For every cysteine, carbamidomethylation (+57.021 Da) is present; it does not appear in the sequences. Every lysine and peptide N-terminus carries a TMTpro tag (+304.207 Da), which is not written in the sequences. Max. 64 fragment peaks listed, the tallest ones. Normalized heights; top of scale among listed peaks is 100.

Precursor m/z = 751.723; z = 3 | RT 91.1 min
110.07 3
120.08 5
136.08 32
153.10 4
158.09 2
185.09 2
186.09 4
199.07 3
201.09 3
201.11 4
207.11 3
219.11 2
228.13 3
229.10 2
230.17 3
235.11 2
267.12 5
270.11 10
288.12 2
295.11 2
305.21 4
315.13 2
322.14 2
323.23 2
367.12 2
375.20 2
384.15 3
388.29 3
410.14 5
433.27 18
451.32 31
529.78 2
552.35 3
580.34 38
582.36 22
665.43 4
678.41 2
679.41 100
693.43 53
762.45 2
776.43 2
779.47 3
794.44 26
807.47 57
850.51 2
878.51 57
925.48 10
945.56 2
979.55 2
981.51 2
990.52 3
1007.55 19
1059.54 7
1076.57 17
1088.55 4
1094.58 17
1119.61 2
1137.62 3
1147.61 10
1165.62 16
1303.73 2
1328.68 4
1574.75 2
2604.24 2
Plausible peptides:
1. QFLNAESAYMDPMK [firm]
Mods: only the fixed ones
Calculated monoisotopic mass: 2252.1467 Da
Share of listed intensity explained: 93%
Bond coverage: 13 of 13
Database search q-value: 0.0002
Taxon: Rattus norvegicus
Measured neutral mass: 2252.147 Da
Residues whose order the peaks leave open: none
Peak assignments:
Imm-F: 120.08
Imm-Y: 136.08
internal NA-CO: 158.09
internal NA: 186.09
internal AE: 201.09
internal PM-CO: 201.11
internal AY-CO: 207.11
internal LN: 228.13
internal PM: 229.10
internal AY: 235.11
internal YM-CO: 267.12
internal AES-H2O: 270.11
internal AES: 288.12
internal YM: 295.11
cleaved tag: 305.21
internal NAE: 315.13
internal SAY: 322.14
internal FLN: 375.20
internal YMD: 410.14
b1: 433.27
y1: 451.32
a2: 552.35
b2: 580.34
y2: 582.36
a3: 665.43
y3: 679.41
b3: 693.43
y4-H2O: 776.43
a4: 779.47
y4: 794.44
b4: 807.47
a5: 850.51
b5: 878.51
y5: 925.48
a6: 979.55
b6-NH3: 990.52
b6: 1007.55
b7-H2O: 1076.57
y6: 1088.55
b7: 1094.58
a8: 1137.62
b8-H2O: 1147.61
b8: 1165.62
b9: 1328.68
b11: 1574.75

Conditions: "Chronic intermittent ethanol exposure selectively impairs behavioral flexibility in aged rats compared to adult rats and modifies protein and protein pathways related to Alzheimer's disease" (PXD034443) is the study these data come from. Source organism: Rattus norvegicus. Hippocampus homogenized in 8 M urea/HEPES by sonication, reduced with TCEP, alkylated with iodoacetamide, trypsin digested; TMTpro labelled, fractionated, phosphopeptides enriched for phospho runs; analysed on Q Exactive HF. Conditions of this sample: material: hippocampus; time: young adult (8 weeks old at start); tmt mix: ethanol gavage and water gavage rats; fraction: 5. Proteins were cut into peptides with trypsin. The peptides were measured on Q Exactive HF.